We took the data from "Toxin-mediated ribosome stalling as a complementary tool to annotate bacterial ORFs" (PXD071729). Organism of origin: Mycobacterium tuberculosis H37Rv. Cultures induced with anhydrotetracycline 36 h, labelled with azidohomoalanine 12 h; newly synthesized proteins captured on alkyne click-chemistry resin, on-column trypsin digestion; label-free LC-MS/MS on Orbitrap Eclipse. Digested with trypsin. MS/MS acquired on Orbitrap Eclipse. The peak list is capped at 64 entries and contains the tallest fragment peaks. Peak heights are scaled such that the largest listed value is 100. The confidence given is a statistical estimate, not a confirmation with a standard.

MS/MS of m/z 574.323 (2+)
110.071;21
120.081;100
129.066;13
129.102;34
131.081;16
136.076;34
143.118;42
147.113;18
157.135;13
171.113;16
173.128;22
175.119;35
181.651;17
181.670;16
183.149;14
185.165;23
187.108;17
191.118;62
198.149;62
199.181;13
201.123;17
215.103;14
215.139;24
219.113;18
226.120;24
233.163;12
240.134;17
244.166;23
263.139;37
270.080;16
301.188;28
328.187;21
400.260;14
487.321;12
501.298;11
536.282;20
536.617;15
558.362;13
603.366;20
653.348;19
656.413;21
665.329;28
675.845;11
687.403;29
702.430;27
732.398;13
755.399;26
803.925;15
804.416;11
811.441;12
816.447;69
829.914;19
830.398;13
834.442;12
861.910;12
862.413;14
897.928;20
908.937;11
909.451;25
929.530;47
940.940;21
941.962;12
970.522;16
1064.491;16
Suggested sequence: AFIEEAAGVLK
Confidence in the match: confident
Modifications: none; Bonds covered: 6 of 10; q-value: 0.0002; Source protein: Chromosome partition protein Smc (smc, P9WGF3); Position in protein: 159-169; Neutral mass: 1146.631 Da; Order not fixed by the main ion series: A1-F2, A7-L10
Explained peaks: 120.081 (Imm-F) | 129.102 (y1-H2O) | 147.113 (y1) | 191.118 (a2) | 219.113 (b2) | 244.166 (y5 2+) | 487.321 (y5) | 558.362 (y6) | 687.403 (y7) | 816.447 (y8) | 929.530 (y9)